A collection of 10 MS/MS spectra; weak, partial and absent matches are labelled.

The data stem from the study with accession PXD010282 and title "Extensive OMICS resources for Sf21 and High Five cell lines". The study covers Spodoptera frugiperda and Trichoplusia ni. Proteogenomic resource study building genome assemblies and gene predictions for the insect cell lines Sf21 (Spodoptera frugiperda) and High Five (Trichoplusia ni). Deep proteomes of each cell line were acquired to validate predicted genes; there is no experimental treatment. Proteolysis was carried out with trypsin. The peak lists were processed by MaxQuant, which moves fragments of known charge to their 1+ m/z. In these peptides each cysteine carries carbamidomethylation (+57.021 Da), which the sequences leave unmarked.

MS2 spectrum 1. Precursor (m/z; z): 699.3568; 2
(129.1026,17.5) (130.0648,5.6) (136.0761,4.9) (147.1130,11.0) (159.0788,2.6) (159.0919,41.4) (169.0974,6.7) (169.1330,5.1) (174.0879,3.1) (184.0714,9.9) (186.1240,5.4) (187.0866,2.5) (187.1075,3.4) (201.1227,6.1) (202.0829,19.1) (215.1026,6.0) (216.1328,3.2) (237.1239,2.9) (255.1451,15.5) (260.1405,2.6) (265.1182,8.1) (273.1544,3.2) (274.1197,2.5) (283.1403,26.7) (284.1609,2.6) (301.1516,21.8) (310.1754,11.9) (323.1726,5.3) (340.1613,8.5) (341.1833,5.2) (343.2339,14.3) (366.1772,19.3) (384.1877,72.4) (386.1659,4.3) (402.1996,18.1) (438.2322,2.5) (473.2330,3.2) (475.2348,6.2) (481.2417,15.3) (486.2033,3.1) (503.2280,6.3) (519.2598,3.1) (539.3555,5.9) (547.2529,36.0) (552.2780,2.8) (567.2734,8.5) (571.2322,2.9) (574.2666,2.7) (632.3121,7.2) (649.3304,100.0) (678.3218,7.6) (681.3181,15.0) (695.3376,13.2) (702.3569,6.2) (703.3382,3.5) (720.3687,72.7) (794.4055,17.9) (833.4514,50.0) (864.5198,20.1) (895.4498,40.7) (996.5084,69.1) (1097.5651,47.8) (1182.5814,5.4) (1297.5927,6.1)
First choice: [Carbamyl]-GTVTYIAPAGNYK, 0.90
PTMs: carbamylation on the N-terminus | Calculated mass: 1396.6987 Da | Mass error: +0.3 ppm
Explained peaks:
147.1130,y1 +K
310.1754,y2 +Y
481.2417,y4 +GN
552.2780,y5 +A
649.3304,y6 +P
720.3687,y7 +A
833.4514,y8 +I
996.5084,y9 +Y
1097.5651,y10 +T
202.0829,b2 +[Carbamyl]-GT
301.1516,b3 +V
402.1996,b4 +T
129.1026,y1-H2O
632.3121,y6-NH3
703.3382,y7-NH3
184.0714,b2-H2O
283.1403,b3-H2O
384.1877,b4-H2O
547.2529,b5-H2O
174.0879,a2
273.1544,a3
169.0974,internal AP
201.1227,internal TV
237.1239,internal TY-CO
265.1182,internal TY
340.1613,internal PAGN
503.2280,internal PAGNY
136.0761,immonium Y

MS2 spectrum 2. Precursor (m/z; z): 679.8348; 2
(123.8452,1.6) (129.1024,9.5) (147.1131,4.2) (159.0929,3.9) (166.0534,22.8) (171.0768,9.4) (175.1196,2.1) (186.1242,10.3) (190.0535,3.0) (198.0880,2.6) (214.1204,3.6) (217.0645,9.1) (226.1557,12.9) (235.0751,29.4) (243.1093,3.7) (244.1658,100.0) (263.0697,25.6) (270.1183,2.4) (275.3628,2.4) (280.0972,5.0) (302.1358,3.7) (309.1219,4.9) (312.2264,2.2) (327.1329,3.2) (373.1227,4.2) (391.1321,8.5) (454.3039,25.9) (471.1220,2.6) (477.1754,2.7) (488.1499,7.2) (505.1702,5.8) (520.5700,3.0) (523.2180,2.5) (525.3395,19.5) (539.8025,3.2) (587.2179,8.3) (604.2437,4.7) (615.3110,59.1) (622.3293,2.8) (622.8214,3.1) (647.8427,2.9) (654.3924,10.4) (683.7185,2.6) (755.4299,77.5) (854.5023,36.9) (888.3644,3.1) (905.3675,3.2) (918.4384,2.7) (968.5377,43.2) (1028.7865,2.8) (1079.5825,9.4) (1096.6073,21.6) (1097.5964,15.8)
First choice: N[Deamidated]M[Oxidation]QNVTEAPIPK, 0.99
PTMs: deamidation on N1 and oxidation on M2 | Calculated mass: 1357.6548 Da | Mass error: +0.2 ppm
Explained peaks:
147.1131,y1 +K
244.1658,y2 +P
454.3039,y4 +PI
525.3395,y5 +A
654.3924,y6 +E
755.4299,y7 +T
854.5023,y8 +V
968.5377,y9 +N
1096.6073,y10 +Q
622.3293,y11++ +M[Oxidation]
263.0697,b2 +N[Deamidated]M[Oxidation]
391.1321,b3 +Q
505.1702,b4 +N
604.2437,b5 +V
905.3675,b8 +TEA
129.1024,y1-H2O
226.1557,y2-H2O
1079.5825,y10-NH3
539.8025,y10-H2O++
327.1329,b3-CH4SO
373.1227,b3-H2O
488.1499,b4-NH3
587.2179,b5-NH3
235.0751,a2
477.1754,a4
186.1242,internal NV-CO
214.1204,internal NV
243.1093,internal QN
302.1358,internal TEA

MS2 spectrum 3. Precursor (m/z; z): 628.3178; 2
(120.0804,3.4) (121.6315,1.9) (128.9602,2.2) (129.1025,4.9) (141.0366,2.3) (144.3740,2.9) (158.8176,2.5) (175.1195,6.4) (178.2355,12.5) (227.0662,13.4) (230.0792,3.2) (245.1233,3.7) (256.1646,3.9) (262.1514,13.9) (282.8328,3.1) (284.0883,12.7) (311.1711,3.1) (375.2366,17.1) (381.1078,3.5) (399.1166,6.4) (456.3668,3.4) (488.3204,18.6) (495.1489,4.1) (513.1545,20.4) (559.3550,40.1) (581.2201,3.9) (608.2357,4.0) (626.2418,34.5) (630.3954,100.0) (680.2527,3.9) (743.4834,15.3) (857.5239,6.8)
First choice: EN[Ammonia-loss]GDNLAALLSR, 0.75
Explained peaks:
175.1195,y1 +R
262.1514,y2 +S
375.2366,y3 +L
488.3204,y4 +L
559.3550,y5 +A
630.3954,y6 +A
743.4834,y7 +L
857.5239,y8 +N
227.0662,b2 +EN[Ammonia-loss]
284.0883,b3 +G
399.1166,b4 +D
513.1545,b5 +N
626.2418,b6 +L
245.1233,y2-NH3
381.1078,b4-H2O
495.1489,b5-H2O
608.2357,b6-H2O
680.2527,b7-NH3
230.0792,internal DN
256.1646,internal LAA

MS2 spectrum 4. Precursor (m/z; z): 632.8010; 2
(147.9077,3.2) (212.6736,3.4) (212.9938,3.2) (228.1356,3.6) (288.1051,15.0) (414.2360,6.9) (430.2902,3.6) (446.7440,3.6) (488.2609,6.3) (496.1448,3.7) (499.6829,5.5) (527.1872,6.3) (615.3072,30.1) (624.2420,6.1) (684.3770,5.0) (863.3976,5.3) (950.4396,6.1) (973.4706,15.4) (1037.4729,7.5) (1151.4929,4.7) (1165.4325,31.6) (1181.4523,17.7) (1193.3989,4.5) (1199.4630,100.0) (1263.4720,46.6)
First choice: INSSN[Deamidated]M[Oxidation]LNQAR, 0.85
PTMs: deamidation on N5 and oxidation on M6 | Calculated mass: 1263.5877 Da | Mass error: -0.2 ppm
Explained peaks:
488.2609,y4
863.3976,y7 +N[Deamidated]M[Oxidation]L
950.4396,y8 +S
1037.4729,y9 +S
228.1356,b2 +IN
684.3770,y6-CH4SO
973.4706,y9-CH4SO

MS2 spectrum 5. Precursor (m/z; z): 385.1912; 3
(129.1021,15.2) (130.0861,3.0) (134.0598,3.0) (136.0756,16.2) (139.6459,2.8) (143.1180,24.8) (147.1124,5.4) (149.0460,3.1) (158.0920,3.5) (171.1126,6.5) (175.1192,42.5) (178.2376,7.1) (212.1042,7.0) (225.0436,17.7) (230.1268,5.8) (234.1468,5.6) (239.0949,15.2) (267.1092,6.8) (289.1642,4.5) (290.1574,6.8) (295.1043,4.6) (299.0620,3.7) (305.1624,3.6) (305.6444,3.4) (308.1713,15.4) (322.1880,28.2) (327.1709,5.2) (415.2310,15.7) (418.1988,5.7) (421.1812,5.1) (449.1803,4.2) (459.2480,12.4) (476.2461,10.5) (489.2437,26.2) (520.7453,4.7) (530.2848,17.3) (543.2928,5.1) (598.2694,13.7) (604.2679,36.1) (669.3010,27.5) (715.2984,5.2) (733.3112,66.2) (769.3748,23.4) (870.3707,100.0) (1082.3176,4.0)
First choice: LGIHEDAQN[Deamidated]R, 0.70; LGIHEDAQ[Deamidated]NR, 0.30
Too few site-determining ions to place the modification firmly.
Explained peaks, taking the likeliest candidate:
175.1192,y1 +R
489.2437,y4 +AQN[Deamidated]
604.2679,y5 +D
733.3112,y6 +E
870.3707,y7 +H
520.7453,y9++ +GI
171.1126,b2 +LG
158.0920,y1-NH3
715.2984,y6-H2O
143.1180,a2
267.1092,internal HE
308.1713,internal GIH

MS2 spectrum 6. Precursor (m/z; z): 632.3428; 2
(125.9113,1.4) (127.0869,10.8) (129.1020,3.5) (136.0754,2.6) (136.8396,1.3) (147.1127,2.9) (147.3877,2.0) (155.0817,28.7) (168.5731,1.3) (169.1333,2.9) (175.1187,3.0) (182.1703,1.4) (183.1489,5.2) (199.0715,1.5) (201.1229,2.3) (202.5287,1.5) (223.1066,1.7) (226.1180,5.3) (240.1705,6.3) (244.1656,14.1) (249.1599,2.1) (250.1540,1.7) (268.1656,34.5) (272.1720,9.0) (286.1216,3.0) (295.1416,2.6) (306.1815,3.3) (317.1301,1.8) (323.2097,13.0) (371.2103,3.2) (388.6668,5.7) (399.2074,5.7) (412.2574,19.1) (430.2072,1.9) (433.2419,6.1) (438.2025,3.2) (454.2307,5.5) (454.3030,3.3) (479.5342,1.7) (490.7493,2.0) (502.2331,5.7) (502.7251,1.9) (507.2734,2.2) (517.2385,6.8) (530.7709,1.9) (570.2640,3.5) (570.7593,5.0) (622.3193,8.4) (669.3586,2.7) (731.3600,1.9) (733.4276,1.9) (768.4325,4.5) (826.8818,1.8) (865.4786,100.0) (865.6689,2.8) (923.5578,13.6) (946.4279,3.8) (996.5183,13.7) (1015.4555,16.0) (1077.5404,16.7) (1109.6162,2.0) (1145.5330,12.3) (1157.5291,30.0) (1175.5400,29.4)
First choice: GPLMPVQ[Deamidated]QPAPK, 0.50; GPLMPVQQ[Deamidated]PAPK, 0.50
Too few site-determining ions to place the modification firmly.
Explained peaks, taking the likeliest candidate:
147.1127,y1 +K
244.1656,y2 +P
412.2574,y4 +PA
669.3586,y6 +Q[Deamidated]Q
768.4325,y7 +V
865.4786,y8 +P
433.2419,y8++
996.5183,y9 +M
1109.6162,y10 +L
155.0817,b2 +GP
268.1656,b3 +L
399.2074,b4 +M
129.1020,y1-H2O
250.1540,b3-H2O
127.0869,a2
240.1705,a3
371.2103,a4
226.1180,internal QP
454.2307,internal PVQ[Deamidated]Q
622.3193,internal PVQ[Deamidated]QPA

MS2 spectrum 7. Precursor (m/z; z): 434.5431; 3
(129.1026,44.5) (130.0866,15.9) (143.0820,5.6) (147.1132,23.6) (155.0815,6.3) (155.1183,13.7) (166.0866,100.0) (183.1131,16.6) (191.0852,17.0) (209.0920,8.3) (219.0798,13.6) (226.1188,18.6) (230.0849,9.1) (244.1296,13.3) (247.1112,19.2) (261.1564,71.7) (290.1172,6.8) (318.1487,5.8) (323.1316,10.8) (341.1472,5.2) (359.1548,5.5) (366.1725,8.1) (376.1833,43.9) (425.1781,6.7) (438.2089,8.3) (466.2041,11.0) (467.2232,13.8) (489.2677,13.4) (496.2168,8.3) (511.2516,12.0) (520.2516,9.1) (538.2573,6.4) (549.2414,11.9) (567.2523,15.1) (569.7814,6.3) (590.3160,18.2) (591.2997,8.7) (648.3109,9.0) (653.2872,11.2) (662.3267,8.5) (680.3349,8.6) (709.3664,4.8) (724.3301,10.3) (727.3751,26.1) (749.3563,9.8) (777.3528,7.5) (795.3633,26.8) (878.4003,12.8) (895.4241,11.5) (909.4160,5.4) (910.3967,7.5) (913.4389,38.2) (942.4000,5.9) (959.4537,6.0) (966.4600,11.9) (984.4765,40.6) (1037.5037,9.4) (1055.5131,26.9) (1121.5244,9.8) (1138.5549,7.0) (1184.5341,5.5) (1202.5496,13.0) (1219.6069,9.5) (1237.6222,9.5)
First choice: VM[Oxidation]AAGEHTIN[Deamidated]NK, 0.95
PTMs: oxidation on M2 and deamidation on N10 | Calculated mass: 1300.6082 Da | Mass error: -0.5 ppm
Explained peaks:
147.1132,y1 +K
261.1564,y2 +N
376.1833,y3 +N[Deamidated]
489.2677,y4 +I
590.3160,y5 +T
727.3751,y6 +H
913.4389,y8 +GE
984.4765,y9 +A
1055.5131,y10 +A
1202.5496,y11 +M[Oxidation]
247.1112,b2 +VM[Oxidation]
318.1487,b3 +A
129.1026,y1-H2O
130.0866,y1-NH3
244.1296,y2-NH3
359.1548,y3-NH3
709.3664,y6-H2O
895.4241,y8-H2O
966.4600,y9-H2O
1037.5037,y10-H2O
1138.5549,y11-CH4SO
1184.5341,y11-H2O
183.1131,b2-CH4SO
511.2516,b6-CH4SO
648.3109,b7-CH4SO
749.3563,b8-CH4SO
143.0820,internal AA
191.0852,internal M[Oxidation]A-CO
219.0798,internal M[Oxidation]A
290.1172,internal M[Oxidation]AA
425.1781,internal GEHT
467.2232,internal HTIN[Deamidated]

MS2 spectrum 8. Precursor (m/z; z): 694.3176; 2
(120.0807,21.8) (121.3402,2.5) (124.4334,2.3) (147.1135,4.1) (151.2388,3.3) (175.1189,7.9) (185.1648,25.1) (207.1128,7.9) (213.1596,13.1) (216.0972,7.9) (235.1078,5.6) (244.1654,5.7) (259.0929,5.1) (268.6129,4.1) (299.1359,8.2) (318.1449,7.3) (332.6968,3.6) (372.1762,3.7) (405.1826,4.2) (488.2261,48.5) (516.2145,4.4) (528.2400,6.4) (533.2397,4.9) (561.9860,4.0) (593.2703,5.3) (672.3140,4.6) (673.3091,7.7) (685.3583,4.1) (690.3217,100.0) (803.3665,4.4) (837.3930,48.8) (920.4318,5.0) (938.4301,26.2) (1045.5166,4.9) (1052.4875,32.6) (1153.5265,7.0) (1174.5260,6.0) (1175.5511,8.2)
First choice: FSTNTFPSW[Oxidation]ER, 0.70
Explained peaks:
175.1189,y1 +R
593.2703,y4 +SW[Oxidation]E
690.3217,y5 +P
837.3930,y6 +F
938.4301,y7 +T
1052.4875,y8 +N
1153.5265,y9 +T
235.1078,b2 +FS
488.2261,y3-H2O
672.3140,y5-H2O
920.4318,y7-H2O
318.1449,b3-H2O
533.2397,b5-H2O
207.1128,a2
216.0972,internal TN
120.0807,immonium F

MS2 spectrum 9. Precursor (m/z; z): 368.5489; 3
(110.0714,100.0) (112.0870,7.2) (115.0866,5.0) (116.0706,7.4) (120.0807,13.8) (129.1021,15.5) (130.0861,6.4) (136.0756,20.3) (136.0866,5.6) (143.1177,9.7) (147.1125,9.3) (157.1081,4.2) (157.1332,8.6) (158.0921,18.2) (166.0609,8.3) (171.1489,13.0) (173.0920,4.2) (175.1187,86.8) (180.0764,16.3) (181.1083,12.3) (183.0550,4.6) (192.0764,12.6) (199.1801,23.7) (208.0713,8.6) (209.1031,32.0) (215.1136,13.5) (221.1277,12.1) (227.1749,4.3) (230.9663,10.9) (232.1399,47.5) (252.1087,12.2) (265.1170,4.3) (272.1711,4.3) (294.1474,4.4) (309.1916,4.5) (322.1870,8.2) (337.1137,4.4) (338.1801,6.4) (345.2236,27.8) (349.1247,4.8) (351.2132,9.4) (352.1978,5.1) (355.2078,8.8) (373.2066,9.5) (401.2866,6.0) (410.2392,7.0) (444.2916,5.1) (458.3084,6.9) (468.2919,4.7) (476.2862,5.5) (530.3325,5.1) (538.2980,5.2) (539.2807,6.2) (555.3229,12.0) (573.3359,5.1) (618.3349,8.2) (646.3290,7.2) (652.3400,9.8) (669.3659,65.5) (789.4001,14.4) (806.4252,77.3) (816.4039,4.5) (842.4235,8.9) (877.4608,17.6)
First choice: ILAHNN[Ammonia-loss]LIGR, 0.70
Explained peaks:
175.1187,y1 +R
232.1399,y2 +G
345.2236,y3 +I
458.3084,y4 +L
555.3229,y5 +N[Ammonia-loss]
669.3659,y6 +N
806.4252,y7 +H
877.4608,y8 +A
227.1749,b2 +IL
646.3290,b6
157.1081,y1-H2O
158.0921,y1-NH3
215.1136,y2-NH3
538.2980,y5-NH3
652.3400,y6-NH3
789.4001,y7-NH3
199.1801,a2
618.3349,a6
181.1083,internal AH-CO
209.1031,internal AH
252.1087,internal HN
322.1870,internal LAH
349.1247,internal HNN[Ammonia-loss]
110.0714,immonium H
112.0870,immonium R-NH3

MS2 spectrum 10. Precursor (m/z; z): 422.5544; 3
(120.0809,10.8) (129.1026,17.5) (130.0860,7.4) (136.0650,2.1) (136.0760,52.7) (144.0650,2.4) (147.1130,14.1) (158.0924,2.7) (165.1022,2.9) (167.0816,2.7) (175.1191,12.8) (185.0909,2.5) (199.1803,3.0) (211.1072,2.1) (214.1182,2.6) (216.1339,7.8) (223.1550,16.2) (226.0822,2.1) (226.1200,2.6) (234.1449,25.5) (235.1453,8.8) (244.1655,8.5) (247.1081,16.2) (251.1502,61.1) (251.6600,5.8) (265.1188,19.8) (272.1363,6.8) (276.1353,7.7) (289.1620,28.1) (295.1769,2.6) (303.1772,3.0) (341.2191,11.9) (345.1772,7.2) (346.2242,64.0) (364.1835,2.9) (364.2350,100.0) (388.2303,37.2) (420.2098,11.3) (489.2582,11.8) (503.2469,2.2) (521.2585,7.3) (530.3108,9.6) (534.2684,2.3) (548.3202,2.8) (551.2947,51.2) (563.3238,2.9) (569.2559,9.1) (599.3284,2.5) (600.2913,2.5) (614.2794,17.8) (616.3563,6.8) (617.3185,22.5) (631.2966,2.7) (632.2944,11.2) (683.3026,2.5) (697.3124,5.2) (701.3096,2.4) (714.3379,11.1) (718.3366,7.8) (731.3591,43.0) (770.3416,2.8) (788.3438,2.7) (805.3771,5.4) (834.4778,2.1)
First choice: HLIPSS[Dehydrated]QTGESK, 0.85
PTMs: dehydration on S6 | Calculated mass: 1264.6412 Da | Mass error: +0.2 ppm
Explained peaks:
147.1130,y1 +K
234.1449,y2 +S
420.2098,y4 +GE
521.2585,y5 +T
718.3366,y7 +S[Dehydrated]Q
805.3771,y8 +S
251.1502,b2 +HL
364.2350,b3 +I
548.3202,b5 +PS
129.1026,y1-H2O
130.0860,y1-NH3
216.1339,y2-H2O
345.1772,y3-H2O
503.2469,y5-H2O
632.2944,y6-NH3
701.3096,y7-NH3
788.3438,y8-NH3
346.2242,b3-H2O
530.3108,b5-H2O
599.3284,b6-H2O
223.1550,a2
167.0816,internal PS-H2O
185.0909,internal PS